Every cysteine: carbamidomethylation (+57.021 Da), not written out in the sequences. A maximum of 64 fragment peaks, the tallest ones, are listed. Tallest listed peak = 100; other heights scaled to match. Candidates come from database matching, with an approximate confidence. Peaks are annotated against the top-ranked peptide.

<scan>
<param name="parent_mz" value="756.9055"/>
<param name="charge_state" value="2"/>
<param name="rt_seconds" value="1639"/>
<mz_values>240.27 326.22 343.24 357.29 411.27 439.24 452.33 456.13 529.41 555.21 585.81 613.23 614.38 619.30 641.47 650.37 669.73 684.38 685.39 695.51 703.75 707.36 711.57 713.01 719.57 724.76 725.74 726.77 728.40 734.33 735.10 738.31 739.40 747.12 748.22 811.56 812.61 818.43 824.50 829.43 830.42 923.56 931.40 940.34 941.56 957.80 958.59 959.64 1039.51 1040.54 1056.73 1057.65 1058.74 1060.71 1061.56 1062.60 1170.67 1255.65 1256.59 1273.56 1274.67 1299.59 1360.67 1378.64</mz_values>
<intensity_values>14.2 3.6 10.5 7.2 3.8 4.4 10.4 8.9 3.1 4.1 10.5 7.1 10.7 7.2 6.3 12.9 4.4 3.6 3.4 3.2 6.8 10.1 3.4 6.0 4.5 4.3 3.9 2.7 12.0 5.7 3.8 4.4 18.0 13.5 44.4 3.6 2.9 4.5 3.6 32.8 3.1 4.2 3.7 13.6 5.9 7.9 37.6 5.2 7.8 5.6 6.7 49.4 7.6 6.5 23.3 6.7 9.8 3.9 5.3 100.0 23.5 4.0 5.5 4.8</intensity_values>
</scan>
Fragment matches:
* 240.27 = y2 +SK[Label:13C(6)]
* 452.33 = y4 +PD
* 614.38 = y5 +R[Label:13C(6)]
* 728.40 = y6 +N
* 829.43 = y7 +T
* 958.59 = y8 +E
* 1057.65 = y9 +V
* 529.41 = y9^2+
* 1170.67 = y10 +I
* 585.81 = y10^2+
* 1299.59 = y11 +E
* 650.37 = y11^2+
* 707.36 = y12^2+ +N
* 343.24 = b3 +VNE
* 456.13 = b4 +I
* 555.21 = b5 +V
* 684.38 = b6 +E
* 1061.56 = b9 +TNR[Label:13C(6)]
* 1273.56 = b11 +PD
* 1360.67 = b12 +S
* 811.56 = y7-H2O
* 1039.51 = y9-H2O
* 326.22 = b3-NH3
* 439.24 = b4-NH3
* 1255.65 = b11-H2O
* 1256.59 = b11-NH3
* 748.22 = precursor-H2O^2+
* 830.42 = y7 iso1
* 959.64 = y8 iso1
* 1058.74 = y9 iso1
* 1062.60 = b9 iso1
* 1274.67 = b11 iso1
Proposed sequence: VNEIVETNR[Label:13C(6)]PDSK[Label:13C(6)] (99%)
Monoisotopic mass: 1511.7982 Da | Precursor error: -1.2 ppm | Intensity explained: 72% | Bonds covered: 11 of 12 | Source protein: 26S proteasome non-ATPase regulatory subunit 6 (Psmd6, Q99JI4) | Location: 350-362 | Observed mass: 1511.796 Da

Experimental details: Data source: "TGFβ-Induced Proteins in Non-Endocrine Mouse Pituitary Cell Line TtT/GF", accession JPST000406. The sample was taken from Mus musculus. Conditions of this sample: strain: TtT/GF; material: cultured cells; silac mix: vehicle (light) and SB431542 TGFβ receptor I inhibitor (heavy); fraction: fraction 4. The protease used was trypsin. The measurements were made on LTQ Orbitrap. Fragment m/z values are accurate only to about 0.5.